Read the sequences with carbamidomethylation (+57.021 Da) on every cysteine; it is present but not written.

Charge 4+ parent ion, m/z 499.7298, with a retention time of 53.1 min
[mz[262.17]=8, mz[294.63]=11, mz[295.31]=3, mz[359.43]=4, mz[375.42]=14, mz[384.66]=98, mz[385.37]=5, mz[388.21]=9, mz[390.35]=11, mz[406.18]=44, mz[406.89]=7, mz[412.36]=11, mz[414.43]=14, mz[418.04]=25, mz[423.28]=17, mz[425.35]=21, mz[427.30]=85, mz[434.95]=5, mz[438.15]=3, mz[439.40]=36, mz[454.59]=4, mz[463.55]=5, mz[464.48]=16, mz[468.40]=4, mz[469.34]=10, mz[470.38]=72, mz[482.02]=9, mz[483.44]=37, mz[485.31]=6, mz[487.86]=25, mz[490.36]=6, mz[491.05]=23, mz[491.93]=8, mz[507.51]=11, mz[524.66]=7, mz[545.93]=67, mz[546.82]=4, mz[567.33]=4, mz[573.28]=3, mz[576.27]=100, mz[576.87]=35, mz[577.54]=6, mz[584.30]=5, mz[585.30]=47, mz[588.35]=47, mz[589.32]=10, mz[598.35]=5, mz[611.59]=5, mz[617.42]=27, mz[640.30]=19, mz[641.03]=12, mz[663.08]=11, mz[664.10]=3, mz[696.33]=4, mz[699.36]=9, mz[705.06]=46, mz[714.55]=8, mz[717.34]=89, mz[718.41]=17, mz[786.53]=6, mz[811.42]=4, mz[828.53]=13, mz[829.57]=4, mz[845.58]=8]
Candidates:
  HGMKEEVPGWQEYYDK	99%
Modified residues: none | Theoretical neutral mass: 1994.8833 Da | Precursor error: +3.4 ppm | Share of listed intensity explained: 57% | Protein match: Elongation factor 2 (EFT1, P32324) | Protein positions: 826-841 | Species: Saccharomyces cerevisiae
Fragment matches: 262.17 y2; 425.35 y3; 588.35 y4; 717.34 y5; 845.58 y6; 423.28 y6++; 811.42 b7; 406.18 b7++; 483.44 b9++; 576.27 b10++; 384.66 b10+++; 640.30 b11++; 427.30 b11+++; 705.06 b12++; 470.38 b12+++; 786.53 b13++; 699.36 y5-H2O; 589.32 y4 iso1; 718.41 y5 iso1

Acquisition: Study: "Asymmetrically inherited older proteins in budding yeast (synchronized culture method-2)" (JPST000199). The sample is from Saccharomyces cerevisiae. Experimental condition: run type: fraction series; material: mother cells; time: one synchronized cell cycle from virgin G1 cells; fraction: 5. The peptides result from digestion with trypsin. Measured on LTQ Orbitrap. Low-resolution MS/MS; allow 0.5 m/z on fragment masses.